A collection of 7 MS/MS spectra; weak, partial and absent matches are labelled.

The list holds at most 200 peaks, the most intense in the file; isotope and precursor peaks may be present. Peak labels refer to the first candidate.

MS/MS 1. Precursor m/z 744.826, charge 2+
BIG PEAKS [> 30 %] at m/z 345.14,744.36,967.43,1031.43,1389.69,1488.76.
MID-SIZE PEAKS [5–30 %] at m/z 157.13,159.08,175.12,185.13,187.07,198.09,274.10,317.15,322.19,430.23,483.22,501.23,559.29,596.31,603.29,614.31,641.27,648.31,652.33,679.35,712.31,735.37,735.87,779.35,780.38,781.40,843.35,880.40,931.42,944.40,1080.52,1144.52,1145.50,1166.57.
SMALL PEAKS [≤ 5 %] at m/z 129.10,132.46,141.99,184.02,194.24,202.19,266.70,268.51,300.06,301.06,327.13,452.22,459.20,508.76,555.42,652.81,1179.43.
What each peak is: y1 = 175.12 | y4 = 641.27 | y5 = 712.31 | y6 = 843.35 | y7 = 944.40 | y8 = 1031.43 | y9 = 1144.52 | b2 = 159.08 | b4 = 345.14 | y5-64 = 648.31 | y7-64 = 880.40 | y8-64 = 967.43 | y9-64 = 1080.52 | b3-18 = 198.09 | b4-18 = 327.13 | b10-18 = 931.42 | a4 = 317.15 | internal-SGE = 274.10
Candidate sequences:
1) ASGEISTMATW[+31.9898]M[+15.9949]R [strong, 90%]
PTMs: dioxidation on W11 and oxidation on M12 | Formula: C60H97N17O23S2 | Theoretical neutral mass: 1487.6385 Da | Source protein: Glutamate--cysteine ligase (LOC113492726, A0A7E5VCZ2) | Precursor neutral mass: 1487.637 Da

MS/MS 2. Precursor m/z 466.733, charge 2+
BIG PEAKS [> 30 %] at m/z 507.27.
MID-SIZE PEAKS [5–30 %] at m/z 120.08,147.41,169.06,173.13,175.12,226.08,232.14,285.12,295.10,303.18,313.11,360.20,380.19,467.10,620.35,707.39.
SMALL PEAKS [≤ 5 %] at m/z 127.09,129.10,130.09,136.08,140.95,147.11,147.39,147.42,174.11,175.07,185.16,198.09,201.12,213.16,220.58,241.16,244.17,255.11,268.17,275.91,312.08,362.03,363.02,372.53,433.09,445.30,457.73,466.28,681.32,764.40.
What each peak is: y1 = 175.12 | y2 = 232.14 | y3 = 360.20 | y4 = 507.27 | y5 = 620.35 | y6 = 707.39 | y7 = 764.40 | b2 = 169.06 | b3 = 226.08 | b4 = 313.11 | b4-18 = 295.10 | a3 = 198.09 | a4 = 285.12 | precursor-18^2 = 457.73 | internal-SI-28 = 173.13 | internal-SI = 201.12 | immonium F = 120.08
Candidate sequences:
1) AN[-17.0265]GSIFQGR [moderate, 75%]
Precursor neutral mass: 931.451 Da

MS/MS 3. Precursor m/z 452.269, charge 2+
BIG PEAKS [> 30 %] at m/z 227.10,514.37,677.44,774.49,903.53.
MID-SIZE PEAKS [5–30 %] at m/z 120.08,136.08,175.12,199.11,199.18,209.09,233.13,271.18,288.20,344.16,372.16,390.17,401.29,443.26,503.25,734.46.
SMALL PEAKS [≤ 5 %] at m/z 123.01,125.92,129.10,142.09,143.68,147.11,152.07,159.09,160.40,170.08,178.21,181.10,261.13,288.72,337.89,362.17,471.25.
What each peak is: y1 = 175.12 | y2 = 288.20 | y3 = 401.29 | y4 = 514.37 | y5 = 677.44 | y6 = 774.49 | b2 = 227.10 | b3 = 390.17 | b4 = 503.25 | y2-17 = 271.18 | b2-18 = 209.09 | b3-18 = 372.16 | a2 = 199.11 | a3 = 362.17 | precursor-18^2 = 443.26 | precursor = 903.53 | internal-PY-28 = 233.13 | internal-PY = 261.13 | immonium Y = 136.08
Candidate sequences:
1) [+27.9949]-TPYLLIR [strong, 90%]
PTMs: formylation on the N-terminus | Formula: C43H70N10O11 | Theoretical neutral mass: 902.5226 Da | Precursor neutral mass: 902.523 Da

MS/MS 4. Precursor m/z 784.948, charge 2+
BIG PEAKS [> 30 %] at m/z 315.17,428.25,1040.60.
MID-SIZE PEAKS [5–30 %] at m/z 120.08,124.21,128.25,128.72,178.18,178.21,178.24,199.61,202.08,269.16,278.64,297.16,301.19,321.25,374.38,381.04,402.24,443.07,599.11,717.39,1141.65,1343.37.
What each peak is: y3 = 301.19 | y4 = 402.24 | y10 = 1040.60 | y11 = 1141.65 | b2 = 202.08 | b3 = 315.17 | b4 = 428.25 | b3-18 = 297.16
Candidate sequences:
1) [+43.0058]-GTILTPLISLDTPGK [strong, 85%]
PTMs: carbamylation on the N-terminus | Formula: C70H121N17O23 | Theoretical neutral mass: 1567.8821 Da | Precursor neutral mass: 1567.881 Da

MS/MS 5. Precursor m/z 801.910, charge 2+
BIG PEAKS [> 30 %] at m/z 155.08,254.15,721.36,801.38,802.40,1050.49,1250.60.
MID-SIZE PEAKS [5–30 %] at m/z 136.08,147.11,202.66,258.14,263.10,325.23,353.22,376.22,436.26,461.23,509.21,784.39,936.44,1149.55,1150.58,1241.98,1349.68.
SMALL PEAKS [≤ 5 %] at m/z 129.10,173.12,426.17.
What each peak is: y1 = 147.11 | y4 = 461.23 | y6 = 721.36 | y8 = 936.44 | y9 = 1050.49 | y10 = 1149.55 | y11 = 1250.60 | y12 = 1349.68 | b2 = 155.08 | b3 = 254.15 | b4 = 353.22 | y1-18 = 129.10 | y2-17 = 258.14 | b5-18 = 436.26 | a4 = 325.23 | immonium Y = 136.08
Candidate sequences:
1) PGVVTVNTNPYEGQK [very strong, 99%]
PTMs: none | Formula: C70H111N19O24 | Theoretical neutral mass: 1601.8049 Da | Source protein: phosphoglucomutase (alpha-D-glucose-1,6-bisphosphate-dependent) (LOC113503659, A0A7E5WL71) | Precursor neutral mass: 1601.805 Da

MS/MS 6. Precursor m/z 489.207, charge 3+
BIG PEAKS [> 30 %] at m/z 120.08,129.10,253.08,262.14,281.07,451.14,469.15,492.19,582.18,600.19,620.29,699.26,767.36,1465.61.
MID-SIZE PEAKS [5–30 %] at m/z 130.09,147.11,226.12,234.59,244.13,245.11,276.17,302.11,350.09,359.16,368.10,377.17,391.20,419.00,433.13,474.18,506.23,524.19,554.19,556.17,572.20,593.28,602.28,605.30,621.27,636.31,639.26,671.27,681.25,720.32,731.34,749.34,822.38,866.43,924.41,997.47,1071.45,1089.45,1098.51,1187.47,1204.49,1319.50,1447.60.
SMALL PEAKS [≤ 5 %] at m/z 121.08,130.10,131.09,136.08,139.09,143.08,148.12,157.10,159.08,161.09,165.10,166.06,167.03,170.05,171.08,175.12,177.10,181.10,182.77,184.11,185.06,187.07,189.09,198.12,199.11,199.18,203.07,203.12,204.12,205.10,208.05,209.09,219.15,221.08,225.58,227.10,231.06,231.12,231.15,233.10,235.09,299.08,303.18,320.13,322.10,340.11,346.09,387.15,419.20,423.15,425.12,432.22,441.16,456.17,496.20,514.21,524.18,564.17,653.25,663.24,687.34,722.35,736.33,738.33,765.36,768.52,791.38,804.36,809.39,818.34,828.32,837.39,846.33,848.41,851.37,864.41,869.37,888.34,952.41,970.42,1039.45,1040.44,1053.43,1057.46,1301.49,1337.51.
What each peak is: y1 = 147.11 | y2 = 262.14 | y3 = 377.17 | y3^2 = 189.09 | y4 = 492.19 | y5 = 620.29 | y6 = 767.36 | y7 = 866.43 | y8 = 997.47 | y9 = 1098.51 | y10^2 = 593.28 | b2 = 281.07 | b3 = 368.10 | b4 = 469.15 | b5 = 600.19 | b6 = 699.26 | b7 = 846.33 | b9 = 1089.45 | b10 = 1204.49 | b11 = 1319.50 | y1-18 = 129.10 | y1-17 = 130.09 | y2-18 = 244.13 | y2-17 = 245.11 | y3-18 = 359.16 | y4-18 = 474.18 | y5-18 = 602.28 | y6-18 = 749.34 | y7-18 = 848.41 | b3-18 = 350.09 | b4-18 = 451.14 | b5-18 = 582.18 | b6-18 = 681.25 | b7-18 = 828.32 | b9-18 = 1071.45 | b11-18 = 1301.49 | a2 = 253.08 | a3 = 340.11 | a4 = 441.16 | a5 = 572.20 | a6 = 671.27 | a7 = 818.34 | precursor = 1465.61 | internal-DD-28 = 203.07 | internal-MV-28 = 203.12 | internal-TM-28 = 205.10 | internal-DD = 231.06 | internal-MV = 231.12 | internal-TM = 233.10 | internal-FK = 276.17 | internal-STM = 320.13 | internal-DDD = 346.09 | internal-FKD = 391.20 | internal-STMV = 419.20 | immonium F = 120.08 | immonium F 13C = 121.08 | y1-18 13C = 130.10 | y1-17 13C = 131.09 | y1 13C = 148.12
Candidate sequences:
1) C[+39.9949]HSTMVFKDDDK [moderate, 75%]
Precursor neutral mass: 1464.599 Da

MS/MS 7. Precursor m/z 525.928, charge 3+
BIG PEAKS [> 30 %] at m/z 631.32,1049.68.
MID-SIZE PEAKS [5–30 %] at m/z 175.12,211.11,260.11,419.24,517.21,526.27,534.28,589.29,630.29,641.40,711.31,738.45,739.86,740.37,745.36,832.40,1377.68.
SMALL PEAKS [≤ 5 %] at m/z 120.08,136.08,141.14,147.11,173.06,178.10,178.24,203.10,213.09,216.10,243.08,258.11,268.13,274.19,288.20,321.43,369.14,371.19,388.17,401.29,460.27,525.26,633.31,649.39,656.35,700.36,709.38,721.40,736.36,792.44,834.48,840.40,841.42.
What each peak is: y1 = 175.12 | y2 = 288.20 | y3 = 419.24 | y4 = 534.28 | y5 = 631.32 | y6 = 745.36 | y7 = 832.40 | b2 = 260.11 | b3 = 388.17 | b4 = 517.21 | b5 = 630.29 | b2-17 = 243.08 | internal-PD = 213.09 | internal-QE = 258.11 | internal-QEL = 371.19
Candidate sequences:
1) MQQELLSNPDMLR at M+1 [very strong, 99%]
PTMs: none | Formula: C65H111N19O22S2 | Theoretical neutral mass: 1573.7592 Da | Precursor neutral mass: 1574.762 Da (M+1 peak)

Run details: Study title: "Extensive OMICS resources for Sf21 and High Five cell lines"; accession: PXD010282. Species in the dataset: Spodoptera frugiperda and Trichoplusia ni. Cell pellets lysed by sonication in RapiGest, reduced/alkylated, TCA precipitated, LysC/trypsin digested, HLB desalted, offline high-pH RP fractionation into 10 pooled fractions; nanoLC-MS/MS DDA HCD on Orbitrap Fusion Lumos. Enzyme used for proteolysis: trypsin. Fragment peaks have been charge-reduced to 1+ wherever their charge could be determined.